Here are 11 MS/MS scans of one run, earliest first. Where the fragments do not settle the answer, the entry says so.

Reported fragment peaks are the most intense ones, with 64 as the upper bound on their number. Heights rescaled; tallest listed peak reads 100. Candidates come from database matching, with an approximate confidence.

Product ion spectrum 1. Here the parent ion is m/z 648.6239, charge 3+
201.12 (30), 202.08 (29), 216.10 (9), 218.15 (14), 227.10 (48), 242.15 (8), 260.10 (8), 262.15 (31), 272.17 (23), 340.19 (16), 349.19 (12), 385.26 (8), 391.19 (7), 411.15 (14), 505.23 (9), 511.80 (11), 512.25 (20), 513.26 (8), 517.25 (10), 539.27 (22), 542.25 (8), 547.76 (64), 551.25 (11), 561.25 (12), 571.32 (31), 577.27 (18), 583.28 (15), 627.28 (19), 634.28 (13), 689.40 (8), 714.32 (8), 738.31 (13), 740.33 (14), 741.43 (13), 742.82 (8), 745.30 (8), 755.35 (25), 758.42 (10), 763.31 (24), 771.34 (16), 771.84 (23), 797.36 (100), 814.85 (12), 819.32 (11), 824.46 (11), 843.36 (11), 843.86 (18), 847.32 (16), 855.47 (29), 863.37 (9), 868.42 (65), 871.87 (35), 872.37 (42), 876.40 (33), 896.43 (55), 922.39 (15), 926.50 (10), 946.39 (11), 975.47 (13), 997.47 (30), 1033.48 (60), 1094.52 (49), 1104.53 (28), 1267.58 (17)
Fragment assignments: 797.36 = y6+, 1033.48 = y8+, 896.43 = y7+, 872.37 = y16++ iso1, 871.87 = y16++, 262.15 = y2+, 201.12 = b2+, 202.08 = internal GGS, 1104.53 = y9+, 771.84 = y13++ iso1, 577.27 = y4+, 843.86 = y15++ iso1, 1267.58 = y10+, 771.34 = y13++, 922.39 = y17++, 740.33 = y5+, 814.85 = y14++, 843.36 = y15++, 517.25 = y8++, 216.10 = internal TGG, 714.32 = y11++, 742.82 = y12++, 391.19 = y3+
Suggested sequence: VTGGSGGC[Carbamidomethyl]YAHVGYWESR at M+1
Confidence: 0.99
Bond coverage: 16 of 17
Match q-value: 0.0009

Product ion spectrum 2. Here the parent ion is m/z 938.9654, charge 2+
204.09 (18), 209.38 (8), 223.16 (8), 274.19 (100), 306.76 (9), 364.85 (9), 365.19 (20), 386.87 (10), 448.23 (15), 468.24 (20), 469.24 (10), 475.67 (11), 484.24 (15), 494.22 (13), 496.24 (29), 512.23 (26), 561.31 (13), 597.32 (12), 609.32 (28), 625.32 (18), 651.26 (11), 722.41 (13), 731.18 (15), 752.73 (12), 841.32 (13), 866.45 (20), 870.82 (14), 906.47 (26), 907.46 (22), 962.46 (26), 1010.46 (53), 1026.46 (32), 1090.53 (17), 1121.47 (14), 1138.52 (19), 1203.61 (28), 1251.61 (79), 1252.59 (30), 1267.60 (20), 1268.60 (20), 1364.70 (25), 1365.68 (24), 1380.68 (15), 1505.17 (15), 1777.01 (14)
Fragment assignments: 274.19 = y2+, 1251.61 = y10+, 1010.46 = y8+, 512.23 = b4+, 1364.70 = y11+, 365.19 = internal NHI, 866.45 = b7+, 1138.52 = y9+, 625.32 = b5+, 484.24 = a4+, 448.23 = b4-CH4SO+, 561.31 = b5-CH4SO+, 494.22 = b4-H2O+, 597.32 = a5+
Suggested sequence: LM[Oxidation]NHILQPTMYEDVR at M+1
Confidence: 0.85
Also possible: anything else (0.15)
Bond coverage: 5 of 14
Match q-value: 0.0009

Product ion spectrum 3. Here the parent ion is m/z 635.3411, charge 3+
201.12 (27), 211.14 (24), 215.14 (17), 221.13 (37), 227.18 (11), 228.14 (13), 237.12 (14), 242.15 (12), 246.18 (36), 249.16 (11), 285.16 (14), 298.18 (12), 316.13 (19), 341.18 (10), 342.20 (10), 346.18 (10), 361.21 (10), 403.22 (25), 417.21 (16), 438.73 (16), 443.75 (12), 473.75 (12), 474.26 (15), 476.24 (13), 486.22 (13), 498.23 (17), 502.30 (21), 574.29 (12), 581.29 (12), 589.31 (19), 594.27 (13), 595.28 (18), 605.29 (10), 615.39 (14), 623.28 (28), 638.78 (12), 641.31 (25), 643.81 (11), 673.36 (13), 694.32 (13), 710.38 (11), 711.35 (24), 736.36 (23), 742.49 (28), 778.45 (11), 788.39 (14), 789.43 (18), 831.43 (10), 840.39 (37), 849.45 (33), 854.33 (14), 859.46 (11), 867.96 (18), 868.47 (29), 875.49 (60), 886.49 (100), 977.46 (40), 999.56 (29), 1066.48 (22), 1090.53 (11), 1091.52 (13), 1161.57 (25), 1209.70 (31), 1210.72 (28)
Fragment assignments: 886.49 = y8+, 246.18 = y2+, 1209.70 = y11+, 999.56 = y9+, 868.47 = y8-H2O+, 623.28 = internal PTTADH, 641.31 = internal PSIIDD, 589.31 = y5+, 867.96 = y16++, 789.43 = y7+, 486.22 = internal PTTAD, 694.32 = b7+, 476.24 = y4+, 298.18 = internal LPS, 242.15 = a3+, 443.75 = y8++, 859.46 = y16-NH3++, 342.20 = internal IID, 361.21 = y3+
Suggested sequence: APTTADHPILPSIIDDVK at M+1
Confidence: 0.90
Bond coverage: 9 of 17
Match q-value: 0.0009

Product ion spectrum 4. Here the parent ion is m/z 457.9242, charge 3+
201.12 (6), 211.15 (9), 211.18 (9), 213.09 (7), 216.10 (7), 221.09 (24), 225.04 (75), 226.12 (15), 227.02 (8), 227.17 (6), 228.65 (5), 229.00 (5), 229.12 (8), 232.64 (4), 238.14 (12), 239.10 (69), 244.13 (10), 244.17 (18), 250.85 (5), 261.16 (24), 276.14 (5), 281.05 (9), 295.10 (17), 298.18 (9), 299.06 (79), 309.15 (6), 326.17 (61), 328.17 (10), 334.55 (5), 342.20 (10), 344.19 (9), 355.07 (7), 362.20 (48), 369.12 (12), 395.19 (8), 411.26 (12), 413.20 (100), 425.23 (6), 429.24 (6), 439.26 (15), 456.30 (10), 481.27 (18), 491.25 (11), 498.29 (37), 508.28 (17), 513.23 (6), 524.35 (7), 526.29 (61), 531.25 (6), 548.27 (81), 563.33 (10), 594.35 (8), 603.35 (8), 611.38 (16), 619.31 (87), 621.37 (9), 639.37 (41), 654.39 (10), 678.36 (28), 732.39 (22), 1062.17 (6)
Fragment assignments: 413.20 = b4+, 619.31 = y6+, 548.27 = y5+, 326.17 = internal PLD, 526.29 = b5+, 362.20 = y3+, 639.37 = b6+, 498.29 = a5+, 261.16 = y2+, 732.39 = y7+, 508.28 = b5-H2O+, 611.38 = a6+, 439.26 = internal PLDI, 491.25 = y4+, 342.20 = internal LDI, 244.13 = y2-NH3+, 211.15 = internal PL, 298.18 = b3+, 344.19 = y3-H2O+, 229.12 = internal LD, 395.19 = b4-H2O+, 216.10 = internal TN, 531.25 = y5-NH3+, 227.17 = internal IL, 201.12 = internal LD-CO
Suggested sequence: SPLDILLAGETNK at M+1
Confidence: 0.99
Bond coverage: 9 of 12
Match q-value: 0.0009

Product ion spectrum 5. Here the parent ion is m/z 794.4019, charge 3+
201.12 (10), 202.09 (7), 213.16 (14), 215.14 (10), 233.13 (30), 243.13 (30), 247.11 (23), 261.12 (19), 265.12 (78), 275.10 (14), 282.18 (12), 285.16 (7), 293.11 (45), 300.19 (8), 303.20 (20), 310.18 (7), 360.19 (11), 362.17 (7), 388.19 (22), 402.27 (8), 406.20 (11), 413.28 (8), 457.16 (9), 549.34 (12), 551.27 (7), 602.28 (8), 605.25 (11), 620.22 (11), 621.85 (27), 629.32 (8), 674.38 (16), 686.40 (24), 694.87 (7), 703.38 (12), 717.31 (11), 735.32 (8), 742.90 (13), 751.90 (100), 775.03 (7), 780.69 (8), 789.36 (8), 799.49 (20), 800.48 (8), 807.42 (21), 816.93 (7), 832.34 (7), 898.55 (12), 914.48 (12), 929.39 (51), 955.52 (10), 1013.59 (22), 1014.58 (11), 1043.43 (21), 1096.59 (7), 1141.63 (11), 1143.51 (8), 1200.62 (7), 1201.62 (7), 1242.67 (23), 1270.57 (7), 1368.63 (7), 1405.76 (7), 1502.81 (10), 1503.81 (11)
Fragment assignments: 929.39 = y7+, 213.16 = b2+, 717.31 = y5+, 602.28 = y4+, 310.18 = y2+, 832.34 = y6+
Suggested sequence: VLLLLEN[Deamidated]WKQVDPDDEYYK
Confidence: 0.60
Also possible: VLLLLENWKQ[Deamidated]VDPDDEYYK (0.15); anything else (0.25)

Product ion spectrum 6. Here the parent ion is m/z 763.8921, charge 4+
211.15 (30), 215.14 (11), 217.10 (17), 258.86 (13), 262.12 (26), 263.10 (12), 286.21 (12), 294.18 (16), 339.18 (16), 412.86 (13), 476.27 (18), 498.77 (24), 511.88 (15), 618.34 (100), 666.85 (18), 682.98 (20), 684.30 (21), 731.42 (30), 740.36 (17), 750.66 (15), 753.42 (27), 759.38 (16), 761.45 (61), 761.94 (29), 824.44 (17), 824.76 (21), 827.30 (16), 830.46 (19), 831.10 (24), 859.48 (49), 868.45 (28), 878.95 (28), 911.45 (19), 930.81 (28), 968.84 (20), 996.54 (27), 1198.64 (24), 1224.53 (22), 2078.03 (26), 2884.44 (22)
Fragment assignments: 618.34 = y5+, 761.45 = y13++, 859.48 = y7+, 731.42 = y6+, 868.45 = y22+++, 996.54 = y8+, 262.12 = b2+, 1198.64 = y10+, 498.77 = y8++
Suggested sequence: FNWN[Deamidated]DRLQAGYYPLLTTHQIPFAQR at M+2
Confidence: 0.50
Also possible: FN[Deamidated]WNDRLQAGYYPLLTTHQIPFAQR at M+2 (0.20); FNWNDRLQ[Deamidated]AGYYPLLTTHQIPFAQR at M+2 (0.10); FNWNDRLQAGYYPLLTTHQIPFAQR at M+3 (0.10)

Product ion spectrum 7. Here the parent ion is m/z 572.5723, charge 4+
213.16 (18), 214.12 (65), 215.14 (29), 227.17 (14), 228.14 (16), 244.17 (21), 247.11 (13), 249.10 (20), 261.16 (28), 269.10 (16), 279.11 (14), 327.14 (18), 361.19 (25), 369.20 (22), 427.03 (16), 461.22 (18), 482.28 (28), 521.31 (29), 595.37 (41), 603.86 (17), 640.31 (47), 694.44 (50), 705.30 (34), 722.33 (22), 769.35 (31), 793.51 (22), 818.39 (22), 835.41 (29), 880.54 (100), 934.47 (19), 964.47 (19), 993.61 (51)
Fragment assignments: 880.54 = y7+, 214.12 = internal VN, 993.61 = y8+, 694.44 = y5+, 595.37 = y4+, 705.30 = b6-NH3+, 835.41 = b7+, 482.28 = y3+, 361.19 = internal FVN, 818.39 = b7-NH3+, 369.20 = y2+, 722.33 = b6+, 793.51 = y6+, 249.10 = b2-NH3+, 964.47 = b8-H2O+, 213.16 = internal VL, 461.22 = b4-H2O+, 603.86 = y10++, 228.14 = internal NL, 227.17 = internal IL
Suggested sequence: QHVNENLFVNVLSVVILH[Carbamidomethyl]R
Confidence: 0.75
Also possible: anything else (0.25)

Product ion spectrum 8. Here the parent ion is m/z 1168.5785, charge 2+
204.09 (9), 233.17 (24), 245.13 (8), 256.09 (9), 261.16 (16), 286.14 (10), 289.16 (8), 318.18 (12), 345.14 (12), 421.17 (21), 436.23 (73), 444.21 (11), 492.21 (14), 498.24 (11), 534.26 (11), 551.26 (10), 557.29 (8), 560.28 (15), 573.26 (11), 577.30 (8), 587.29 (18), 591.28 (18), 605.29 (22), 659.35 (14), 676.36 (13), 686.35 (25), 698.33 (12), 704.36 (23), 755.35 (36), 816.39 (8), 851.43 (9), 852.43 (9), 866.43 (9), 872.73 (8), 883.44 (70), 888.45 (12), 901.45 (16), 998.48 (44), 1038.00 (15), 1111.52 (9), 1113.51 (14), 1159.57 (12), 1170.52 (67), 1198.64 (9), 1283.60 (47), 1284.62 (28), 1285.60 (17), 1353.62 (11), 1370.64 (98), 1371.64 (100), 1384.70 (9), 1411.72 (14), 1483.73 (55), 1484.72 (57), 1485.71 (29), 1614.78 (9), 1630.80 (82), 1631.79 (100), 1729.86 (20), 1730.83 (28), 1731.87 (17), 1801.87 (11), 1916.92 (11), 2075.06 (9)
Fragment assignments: 1371.64 = y12+ iso1, 1631.79 = y14+ iso1, 1370.64 = y12+, 1630.80 = y14+, 436.23 = y3+, 883.44 = y7+, 1170.52 = y10+, 1484.72 = y13+ iso1, 1483.73 = y13+, 1283.60 = y11+, 998.48 = y8+, 755.35 = y6+, 686.35 = b7-H2O+, 233.17 = a2+, 704.36 = b7+, 605.29 = b6+, 421.17 = internal FGTD, 1729.86 = y15+, 587.29 = b6-H2O+, 261.16 = b2+, 1113.51 = y9+, 698.33 = y5+, 318.18 = b3+, 345.14 = internal GTDA, 534.26 = b5+, 1353.62 = y12-NH3+, 286.14 = internal DAV, 551.26 = y4+, 866.43 = y7-NH3+, 852.43 = b8+ iso1, 851.43 = b8+, 289.16 = y2+, 577.30 = a6+
Suggested sequence: LFGTDAVFLSLGDDKGFDFNR at M+2
Confidence: 0.99
Bond coverage: 17 of 20
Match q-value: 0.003

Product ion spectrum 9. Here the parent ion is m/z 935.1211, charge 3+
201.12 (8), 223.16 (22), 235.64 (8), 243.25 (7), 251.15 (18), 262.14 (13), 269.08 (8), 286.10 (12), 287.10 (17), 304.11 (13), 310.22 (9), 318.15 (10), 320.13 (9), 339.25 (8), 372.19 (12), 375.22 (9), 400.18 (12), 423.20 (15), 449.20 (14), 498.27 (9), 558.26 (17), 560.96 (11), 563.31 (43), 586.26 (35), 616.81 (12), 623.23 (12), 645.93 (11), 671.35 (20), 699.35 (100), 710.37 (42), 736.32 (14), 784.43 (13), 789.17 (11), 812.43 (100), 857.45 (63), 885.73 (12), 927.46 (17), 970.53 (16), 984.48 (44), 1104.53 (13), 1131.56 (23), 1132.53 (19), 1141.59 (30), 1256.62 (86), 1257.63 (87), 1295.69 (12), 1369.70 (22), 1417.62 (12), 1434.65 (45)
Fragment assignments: 812.43 = b7+, 699.35 = b6+, 1257.63 = y11+ iso1, 1256.62 = y11+, 857.45 = y7+, 1434.65 = b13+, 984.48 = b9+, 563.31 = y5+, 710.37 = y6+, 586.26 = b5+, 1141.59 = y10+, 1131.56 = b10+, 1369.70 = y12+, 223.16 = a2+, 671.35 = a6+, 251.15 = b2+, 927.46 = b8+, 287.10 = internal N[Deamidated]GN, 558.26 = a5+, 970.53 = y8+, 423.20 = b4+, 449.20 = internal IGDY, 304.11 = internal TSD, 262.14 = y2+, 1417.62 = b13-NH3+, 286.10 = internal TSD-H2O, 616.81 = b11++, 400.18 = internal IN[Deamidated]GN, 375.22 = y3+, 320.13 = internal N[Deamidated]GF
Suggested sequence: HIGDYIIN[Deamidated]GFTSDIN[Deamidated]GNIFFSTLDK
Confidence: 0.98
Bond coverage: 18 of 24
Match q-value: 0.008

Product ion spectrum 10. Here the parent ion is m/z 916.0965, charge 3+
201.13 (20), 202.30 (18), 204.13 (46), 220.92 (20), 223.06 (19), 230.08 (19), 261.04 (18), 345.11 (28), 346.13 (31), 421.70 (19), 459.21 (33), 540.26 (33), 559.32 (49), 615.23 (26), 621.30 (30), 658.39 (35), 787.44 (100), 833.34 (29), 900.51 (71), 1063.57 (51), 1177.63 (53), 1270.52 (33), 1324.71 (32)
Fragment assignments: 787.44 = y7+, 900.51 = y8+, 1177.63 = y10+, 1063.57 = y9+, 559.32 = y5+, 204.13 = y2+, 658.39 = y6+, 459.21 = b4+, 1324.71 = y11+, 346.13 = internal SEE, 201.13 = b2+
Suggested sequence: LSEEMFN[Deamidated]GDVNNAFNYIEVNLQGK
Confidence: 0.65
Also possible: LSEEMFNGDVN[Deamidated]NAFNYIEVNLQGK (0.15); LSEEMFNGDVNN[Deamidated]AFNYIEVNLQGK (0.10)

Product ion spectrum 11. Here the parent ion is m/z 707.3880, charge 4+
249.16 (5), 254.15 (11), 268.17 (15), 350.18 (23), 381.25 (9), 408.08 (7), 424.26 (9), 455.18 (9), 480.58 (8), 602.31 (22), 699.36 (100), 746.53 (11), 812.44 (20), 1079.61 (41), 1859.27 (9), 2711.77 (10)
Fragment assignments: 699.36 = y6+, 1079.61 = y10+, 350.18 = y6++, 602.31 = y5+, 812.44 = y7+, 268.17 = internal PAV, 381.25 = internal LPAV
Suggested sequence: EAC[Carbamidomethyl]SLGAGYVALGLGTLLPAVLPPAC[Carbamidomethyl]VR at M+1
Confidence: 0.60
Also possible: anything else (0.40)

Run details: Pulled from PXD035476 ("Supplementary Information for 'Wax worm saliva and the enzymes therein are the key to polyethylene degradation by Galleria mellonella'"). Source species: Galleria mellonella. Enzymatic digestion was performed using trypsin. Tandem mass spectra were obtained on Q Exactive HF.